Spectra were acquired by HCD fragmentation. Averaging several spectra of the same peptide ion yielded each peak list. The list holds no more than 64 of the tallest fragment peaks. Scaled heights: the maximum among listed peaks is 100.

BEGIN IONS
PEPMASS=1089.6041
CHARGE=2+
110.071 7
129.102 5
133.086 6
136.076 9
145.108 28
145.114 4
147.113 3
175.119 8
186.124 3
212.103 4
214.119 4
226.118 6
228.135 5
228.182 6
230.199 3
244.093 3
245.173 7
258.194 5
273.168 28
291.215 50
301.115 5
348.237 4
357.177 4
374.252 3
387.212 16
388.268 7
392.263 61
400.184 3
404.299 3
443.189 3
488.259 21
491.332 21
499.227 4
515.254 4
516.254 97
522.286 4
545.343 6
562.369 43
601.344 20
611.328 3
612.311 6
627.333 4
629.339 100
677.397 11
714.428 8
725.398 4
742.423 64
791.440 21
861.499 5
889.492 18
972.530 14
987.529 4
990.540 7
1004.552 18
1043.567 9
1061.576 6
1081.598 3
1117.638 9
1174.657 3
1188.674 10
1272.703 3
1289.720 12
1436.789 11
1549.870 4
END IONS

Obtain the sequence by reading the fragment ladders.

Given a precursor m/z of 1089.6041 and a charge of 2+, the neutral mass equals 2177.194 Da.

y fragments, read from the C-terminus, starting with one water and one proton (19.018):
y1 291.215: +272.197 = K(+144.10)
y2 392.263: +101.048 = T
y3 491.332: +99.069 = V
y4 562.369: +71.037 = A
y5 677.397: +115.028 = D
y6 791.440: +114.043 = N
y8 1004.552: +213.112 = a gap that may be G + R, or N + V (this step gives no order)
y9 1117.638: +113.086 = L/I
y10 1188.674: +71.036 = A
y11 1289.720: +101.046 = T
y12 1436.789: +147.069 = F
y13 1549.870: +113.081 = L/I
Difference between MH+ and the last y ion: 628.33 = a gap, not read here

b series, reading in from the N-terminus, initial value a proton (1.007):
b1 273.168: +272.161 = Q with the terminal +144.10
b2 387.212: +114.044 = N
b3 516.254: +129.042 = E
b4 629.339: +113.085 = L/I
b5 742.423: +113.084 = L/I
b6 889.492: +147.069 = F
b7 990.540: +101.048 = T
b8 1061.576: +71.036 = A
b9 1174.657: +113.081 = L/I

Sequence with mass gaps: [iTRAQ4plex]-QNELLFTAL<gap 213.112>NDAVTK[iTRAQ4plex]. Any L could be I.

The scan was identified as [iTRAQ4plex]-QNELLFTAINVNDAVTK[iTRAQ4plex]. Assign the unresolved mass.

213.112 = NV (calculated 213.111)
The peptide's calculated mass is 2177.194 Da.

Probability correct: 99%
Peak identities: 629.339 b4, 516.254 b3, 742.423 b5, 392.263 y2, 291.215 y1, 562.369 y4, 273.168 b1, 145.108 cleaved tag, 491.332 y3, 488.259 a3, 791.440 y6, 601.344 a4, 1004.552 y8, 889.492 b6, 387.212 b2, 972.530 b7-H2O, 1289.720 y11, 677.397 y5, 1436.789 y12, 1188.674 y10, 1117.638 y9, 1043.567 b8-H2O, 714.428 a5, 990.540 b7, 245.173 a1, 1061.576 b8, 545.343 y4-NH3, 612.311 b4-NH3, 861.499 a6, 301.115 internal-NDA, 228.135 internal-IN, 499.227 b3-NH3, 1549.870 y13, 214.119 internal-NV, 987.529 y8-NH3, 357.177 internal-NEL, 725.398 b5-NH3, 1174.657 b9, 400.184 internal-VNDA, 1272.703 y11-NH3, 443.189 internal-NVND, 244.093 internal-NE, 374.252 y2-H2O, 611.328 b4-H2O, 186.124 internal-NV-CO